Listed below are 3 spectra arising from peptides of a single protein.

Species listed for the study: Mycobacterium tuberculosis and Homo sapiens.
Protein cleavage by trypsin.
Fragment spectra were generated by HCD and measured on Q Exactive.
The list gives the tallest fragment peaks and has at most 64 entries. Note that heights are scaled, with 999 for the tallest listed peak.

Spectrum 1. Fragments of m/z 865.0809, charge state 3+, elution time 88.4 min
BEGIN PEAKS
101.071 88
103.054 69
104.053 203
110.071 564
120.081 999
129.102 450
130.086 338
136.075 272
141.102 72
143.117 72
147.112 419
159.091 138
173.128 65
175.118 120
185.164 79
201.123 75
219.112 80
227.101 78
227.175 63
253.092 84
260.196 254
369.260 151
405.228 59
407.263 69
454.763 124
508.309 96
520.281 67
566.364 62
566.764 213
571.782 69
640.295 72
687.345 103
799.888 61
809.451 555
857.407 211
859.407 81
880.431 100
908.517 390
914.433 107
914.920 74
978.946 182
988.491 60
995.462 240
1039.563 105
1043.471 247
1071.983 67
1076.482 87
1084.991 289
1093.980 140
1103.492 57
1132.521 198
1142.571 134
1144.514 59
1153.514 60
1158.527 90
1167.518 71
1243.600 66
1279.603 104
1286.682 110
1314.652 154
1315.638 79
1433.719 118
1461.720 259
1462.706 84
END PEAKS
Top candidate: LVRPEVDVMCTAFHDNEETFLK
Assignment confidence: 0.99
Assignments:
BEGIN PEAKS
101.071 88 = n/a
103.054 69 = n/a
104.053 203 = M immonium
110.071 564 = H immonium
120.081 999 = F immonium
129.102 450 = y1-18
130.086 338 = y1-17
136.075 272 = n/a
141.102 72 = n/a
143.117 72 = n/a
147.112 419 = y1
159.091 138 = n/a
173.128 65 = n/a
175.118 120 = n/a
185.164 79 = a2
201.123 75 = n/a
219.112 80 = internal-AF
227.101 78 = internal-PE
227.175 63 = n/a
253.092 84 = internal-HD
260.196 254 = y2
369.260 151 = b3
405.228 59 = b7^2
407.263 69 = y3
454.763 124 = b8^2
508.309 96 = y4
520.281 67 = b9^2
566.364 62 = n/a
566.764 213 = y9^2
571.782 69 = b10^2
640.295 72 = y10^2
687.345 103 = n/a
799.888 61 = b14^2
809.451 555 = b7
857.407 211 = b15^2
859.407 81 = prec-17^3
880.431 100 = y7
908.517 390 = b8
914.433 107 = b16^2
914.920 74 = n/a
978.946 182 = b17^2
988.491 60 = n/a
995.462 240 = y8
1039.563 105 = b9
1043.471 247 = b18^2
1071.983 67 = n/a
1076.482 87 = n/a
1084.991 289 = b19-18^2
1093.980 140 = b19^2
1103.492 57 = n/a
1132.521 198 = y9
1142.571 134 = b10
1144.514 59 = n/a
1153.514 60 = n/a
1158.527 90 = b20-18^2
1167.518 71 = b20^2
1243.600 66 = b11
1279.603 104 = y10
1286.682 110 = n/a
1314.652 154 = b12
1315.638 79 = n/a
1433.719 118 = a13
1461.720 259 = b13
1462.706 84 = n/a
END PEAKS

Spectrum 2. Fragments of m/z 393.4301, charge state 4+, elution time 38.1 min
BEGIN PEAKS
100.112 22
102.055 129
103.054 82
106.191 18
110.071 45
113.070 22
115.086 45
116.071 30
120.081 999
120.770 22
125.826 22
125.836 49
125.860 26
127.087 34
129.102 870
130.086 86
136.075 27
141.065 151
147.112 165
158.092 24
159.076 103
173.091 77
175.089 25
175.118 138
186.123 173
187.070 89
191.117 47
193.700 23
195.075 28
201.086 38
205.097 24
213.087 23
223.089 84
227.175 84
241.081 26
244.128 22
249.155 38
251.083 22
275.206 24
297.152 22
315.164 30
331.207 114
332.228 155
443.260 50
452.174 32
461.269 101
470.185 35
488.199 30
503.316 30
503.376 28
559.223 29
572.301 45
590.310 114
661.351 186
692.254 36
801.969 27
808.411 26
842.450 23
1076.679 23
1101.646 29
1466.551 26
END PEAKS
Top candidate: ADDKETCFAEEGKK
Assignment confidence: 0.99
Assignments:
BEGIN PEAKS
100.112 22 = n/a
102.055 129 = E immonium
103.054 82 = n/a
106.191 18 = n/a
110.071 45 = n/a
113.070 22 = n/a
115.086 45 = n/a
116.071 30 = n/a
120.081 999 = F immonium
120.770 22 = n/a
125.826 22 = n/a
125.836 49 = n/a
125.860 26 = n/a
127.087 34 = n/a
129.102 870 = y1-18
130.086 86 = y1-17
136.075 27 = n/a
141.065 151 = n/a
147.112 165 = y1
158.092 24 = n/a
159.076 103 = a2
173.091 77 = internal-AE-28
175.089 25 = n/a
175.118 138 = n/a
186.123 173 = internal-GK
187.070 89 = b2
191.117 47 = n/a
193.700 23 = n/a
195.075 28 = n/a
201.086 38 = internal-AE
205.097 24 = n/a
213.087 23 = n/a
223.089 84 = internal-CF-28
227.175 84 = n/a
241.081 26 = n/a
244.128 22 = internal-DK
249.155 38 = n/a
251.083 22 = internal-CF
275.206 24 = y2
297.152 22 = internal-EGK-18
315.164 30 = internal-EGK
331.207 114 = n/a
332.228 155 = y3
443.260 50 = y4-18
452.174 32 = n/a
461.269 101 = y4
470.185 35 = n/a
488.199 30 = internal-DDKE
503.316 30 = n/a
503.376 28 = n/a
559.223 29 = n/a
572.301 45 = y5-18
590.310 114 = y5
661.351 186 = y6
692.254 36 = n/a
801.969 27 = n/a
808.411 26 = y7
842.450 23 = n/a
1076.679 23 = n/a
1101.646 29 = n/a
1466.551 26 = n/a
END PEAKS

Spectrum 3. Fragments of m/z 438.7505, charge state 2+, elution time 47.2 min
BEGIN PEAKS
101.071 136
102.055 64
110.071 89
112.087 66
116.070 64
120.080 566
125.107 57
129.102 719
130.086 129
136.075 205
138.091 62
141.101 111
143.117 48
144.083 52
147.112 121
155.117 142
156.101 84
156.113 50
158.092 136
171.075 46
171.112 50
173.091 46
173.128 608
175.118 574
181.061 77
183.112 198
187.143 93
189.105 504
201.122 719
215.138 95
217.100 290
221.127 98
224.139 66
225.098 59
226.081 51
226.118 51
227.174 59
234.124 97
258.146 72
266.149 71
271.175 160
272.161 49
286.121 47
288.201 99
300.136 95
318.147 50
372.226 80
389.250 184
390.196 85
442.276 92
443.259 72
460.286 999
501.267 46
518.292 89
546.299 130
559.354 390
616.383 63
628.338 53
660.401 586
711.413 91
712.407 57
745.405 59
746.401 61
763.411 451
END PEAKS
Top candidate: LCTVATLR
Assignment confidence: 0.99
Assignments:
BEGIN PEAKS
101.071 136 = n/a
102.055 64 = n/a
110.071 89 = n/a
112.087 66 = R-17 immonium
116.070 64 = n/a
120.080 566 = n/a
125.107 57 = n/a
129.102 719 = n/a
130.086 129 = n/a
136.075 205 = n/a
138.091 62 = n/a
141.101 111 = n/a
143.117 48 = internal-VA-28
144.083 52 = n/a
147.112 121 = n/a
155.117 142 = n/a
156.101 84 = n/a
156.113 50 = n/a
158.092 136 = y1-17
171.075 46 = n/a
171.112 50 = internal-VA
173.091 46 = internal-AT
173.128 608 = internal-TV-28
175.118 574 = y1
181.061 77 = n/a
183.112 198 = internal-TV-18
187.143 93 = internal-TL-28
189.105 504 = a2
201.122 719 = internal-TV
215.138 95 = internal-TL
217.100 290 = b2
221.127 98 = n/a
224.139 66 = n/a
225.098 59 = n/a
226.081 51 = n/a
226.118 51 = n/a
227.174 59 = n/a
234.124 97 = n/a
258.146 72 = n/a
266.149 71 = n/a
271.175 160 = y2-17
272.161 49 = internal-TVA
286.121 47 = n/a
288.201 99 = y2
300.136 95 = b3-18
318.147 50 = b3
372.226 80 = y3-17
389.250 184 = y3
390.196 85 = n/a
442.276 92 = y4-18
443.259 72 = y4-17
460.286 999 = y4
501.267 46 = n/a
518.292 89 = n/a
546.299 130 = n/a
559.354 390 = y5
616.383 63 = n/a
628.338 53 = n/a
660.401 586 = y6
711.413 91 = n/a
712.407 57 = n/a
745.405 59 = y7-18
746.401 61 = n/a
763.411 451 = y7
END PEAKS

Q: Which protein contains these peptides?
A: Albumin (ALB, P02768, Homo sapiens).

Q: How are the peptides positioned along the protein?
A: LCTVATLR (98-105), LVRPEVDVMCTAFHDNEETFLK (139-160), ADDKETCFAEEGKK (585-598).

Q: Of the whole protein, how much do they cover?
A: covered=44; length=609 residues; coverage=7%